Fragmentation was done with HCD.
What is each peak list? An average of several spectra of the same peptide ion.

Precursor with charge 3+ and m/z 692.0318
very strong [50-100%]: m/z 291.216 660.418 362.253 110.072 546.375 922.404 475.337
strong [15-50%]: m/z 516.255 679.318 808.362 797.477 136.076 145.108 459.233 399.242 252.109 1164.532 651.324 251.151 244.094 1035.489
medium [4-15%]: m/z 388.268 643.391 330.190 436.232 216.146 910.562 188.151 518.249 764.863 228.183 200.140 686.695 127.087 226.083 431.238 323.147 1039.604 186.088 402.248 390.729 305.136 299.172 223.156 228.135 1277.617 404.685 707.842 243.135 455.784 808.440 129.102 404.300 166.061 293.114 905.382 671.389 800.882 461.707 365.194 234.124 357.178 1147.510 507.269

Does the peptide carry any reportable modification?
Yes, it has an iTRAQ 4-plex tag on the N-terminus and an iTRAQ 4-plex tag on K16.

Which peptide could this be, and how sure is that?
  [iTRAQ4plex]-ANEGYENIELHNALAK[iTRAQ4plex] (prob. 99%)

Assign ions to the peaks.
291.216	y1
660.418	y5
362.253	y2
110.072	imm H
546.375	y4
922.404	b7
475.337	y3
516.255	b4
679.318	b5
808.362	b6
797.477	y6
136.076	imm Y
145.108	intact tag
459.233	b3
399.242	y6 2+
252.109	internal-HN
1164.532	b9
651.324	a5
251.151	internal-LH
244.094	internal-NE
1035.489	b8
643.391	y5-NH3
330.190	b2
436.232	internal-LHNA
216.146	b1
910.562	y7
188.151	a1
764.863	b12 2+
200.140	internal-NI-CO
226.083	internal-NE-H2O
431.238	a3
323.147	internal-HNA
1039.604	y8
186.088	internal-NA
390.729	y6-NH3 2+
299.172	internal-NAL
223.156	internal-LH-CO
228.135	internal-NI
1277.617	b10
707.842	b11 2+
243.135	internal-IE
455.784	y7 2+
808.440	y13 2+
293.114	internal-YE
905.382	b7-NH3
365.194	internal-LHN
357.178	internal-ENI
1147.510	b9-NH3

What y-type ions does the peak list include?
y1, y2, y3, y4, y5, y6, y7, y8 and y13.

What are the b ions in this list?
b1, b2, b3, b4, b5, b6, b7, b8, b9, b10, b11 and b12.